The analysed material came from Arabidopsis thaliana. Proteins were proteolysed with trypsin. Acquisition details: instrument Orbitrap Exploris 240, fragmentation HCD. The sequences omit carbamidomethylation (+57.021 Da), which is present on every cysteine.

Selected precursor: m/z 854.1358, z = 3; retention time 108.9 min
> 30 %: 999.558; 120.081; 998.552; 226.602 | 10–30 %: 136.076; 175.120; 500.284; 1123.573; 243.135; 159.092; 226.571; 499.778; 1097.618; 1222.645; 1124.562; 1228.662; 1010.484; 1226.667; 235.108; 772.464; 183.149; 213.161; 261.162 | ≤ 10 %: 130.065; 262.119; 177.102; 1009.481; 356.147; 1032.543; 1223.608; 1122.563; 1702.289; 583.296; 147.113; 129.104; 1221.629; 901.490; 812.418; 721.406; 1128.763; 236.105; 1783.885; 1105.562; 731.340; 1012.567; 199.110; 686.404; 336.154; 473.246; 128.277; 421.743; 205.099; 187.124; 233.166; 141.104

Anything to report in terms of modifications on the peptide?
Modifications to report: none.

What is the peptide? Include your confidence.
* GFGFQPDLFIVLEVPEEILIER (confidence 99%)

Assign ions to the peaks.
175.120 y1; 772.464 y6; 901.490 y7; 998.552 y8; 499.778 y8++; 1097.618 y9; 1226.667 y10; 1012.567 y17++; 205.099 b2; 262.119 b3; 1009.481 b9; 1122.563 b10; 1221.629 b11; 177.102 a2; 356.147 int(PEE); 120.081 F immonium; 999.558 y8 isotope

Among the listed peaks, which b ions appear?
b2, b3, b9, b10 and b11.

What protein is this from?
Adenylate kinase 2, chloroplastic (At5g47840, Q9FIJ7), residues 163 to 184; the same sequence is also encoded elsewhere (other genes: 3).

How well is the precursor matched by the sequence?
From the calculated m/z, 854.1281, an error of +9.0 ppm follows.